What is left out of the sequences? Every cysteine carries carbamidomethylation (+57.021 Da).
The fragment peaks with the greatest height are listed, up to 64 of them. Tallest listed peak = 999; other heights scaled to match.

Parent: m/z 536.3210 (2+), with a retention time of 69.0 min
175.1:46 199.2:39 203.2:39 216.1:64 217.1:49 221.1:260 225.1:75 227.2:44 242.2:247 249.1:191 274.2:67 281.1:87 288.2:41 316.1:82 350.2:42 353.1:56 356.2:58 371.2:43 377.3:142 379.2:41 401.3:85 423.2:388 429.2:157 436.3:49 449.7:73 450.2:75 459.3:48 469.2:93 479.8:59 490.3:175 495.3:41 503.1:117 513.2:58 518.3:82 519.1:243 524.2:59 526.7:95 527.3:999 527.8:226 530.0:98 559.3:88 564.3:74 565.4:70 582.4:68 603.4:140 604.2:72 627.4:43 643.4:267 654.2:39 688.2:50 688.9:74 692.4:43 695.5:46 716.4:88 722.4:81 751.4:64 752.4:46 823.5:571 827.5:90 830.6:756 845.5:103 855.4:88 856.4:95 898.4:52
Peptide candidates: {"LQNLLLTEK": "99%"}
Modified residues: none | Molecular formula: C48H86N12O15 | Explained intensity: 38% | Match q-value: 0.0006 | Protein: Calmodulin (AB1Y20_021882, A0AB34JEC8)
Peak identities:
mz,ion
225.1,b2-NH3
242.2,b2
356.2,b3
377.3,y3
469.2,b4
479.8,y8^2+
490.3,y4
527.3,precursor-H2O^2+
564.3,b5-H2O
582.4,b5
603.4,y5
604.2,y5 13C
695.5,b6
716.4,y6
830.6,y7

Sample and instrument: Sample source (organism): Prymnesium parvum. Sample conditions: strain: 12B1; material: lyophilized cell pellet; extract: tryptic peptides (urea/SDS lysate). The protease here was trypsin. The mass spectrometer used was Orbitrap Fusion, with CID as the fragmentation method. Fragment m/z values are accurate only to about 0.5.